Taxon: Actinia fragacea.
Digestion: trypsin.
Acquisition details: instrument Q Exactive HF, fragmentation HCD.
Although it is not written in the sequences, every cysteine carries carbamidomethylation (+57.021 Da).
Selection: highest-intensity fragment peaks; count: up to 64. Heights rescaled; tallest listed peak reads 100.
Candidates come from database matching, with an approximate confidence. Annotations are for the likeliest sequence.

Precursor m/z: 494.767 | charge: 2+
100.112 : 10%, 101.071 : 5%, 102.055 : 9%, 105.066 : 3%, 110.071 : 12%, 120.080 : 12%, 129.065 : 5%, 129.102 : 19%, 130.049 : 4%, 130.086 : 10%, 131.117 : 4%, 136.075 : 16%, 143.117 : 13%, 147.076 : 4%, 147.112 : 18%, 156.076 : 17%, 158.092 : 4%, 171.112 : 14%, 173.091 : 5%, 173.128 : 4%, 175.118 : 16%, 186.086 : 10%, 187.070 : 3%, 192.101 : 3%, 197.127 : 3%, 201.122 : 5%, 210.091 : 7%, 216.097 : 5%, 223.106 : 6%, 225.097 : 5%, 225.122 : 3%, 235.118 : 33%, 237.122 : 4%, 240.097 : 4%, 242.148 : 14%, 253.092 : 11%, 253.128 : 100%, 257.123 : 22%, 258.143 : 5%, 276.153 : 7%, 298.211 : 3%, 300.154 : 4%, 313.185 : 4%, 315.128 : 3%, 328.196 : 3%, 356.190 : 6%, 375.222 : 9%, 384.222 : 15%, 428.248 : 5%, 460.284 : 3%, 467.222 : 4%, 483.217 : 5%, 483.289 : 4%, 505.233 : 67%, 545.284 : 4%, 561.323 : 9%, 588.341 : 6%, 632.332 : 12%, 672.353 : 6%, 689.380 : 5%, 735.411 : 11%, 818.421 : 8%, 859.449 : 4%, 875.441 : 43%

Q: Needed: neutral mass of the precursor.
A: Result 987.519 Da; calc: (m/z − 1.00728) × 2.

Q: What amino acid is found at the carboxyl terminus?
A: K, that is, lysine.

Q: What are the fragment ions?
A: 147.112 y1 +K; 276.153 y2 +E; 375.222 y3 +V; 561.323 y5 +SV; 689.380 y6 +Q; 818.421 y7 +E; 875.441 y8 +G; 171.112 b2 +IG; 300.154 b3 +E; 129.102 y1-H2O; 130.086 y1-NH3; 258.143 y2-H2O; 672.353 y6-NH3; 143.117 a2; 315.128 int GEQ; 101.071 imm. Q; 102.055 imm. E

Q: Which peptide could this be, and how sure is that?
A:
1. IGEQSVVEK [0.99]

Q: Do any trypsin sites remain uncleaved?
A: None present.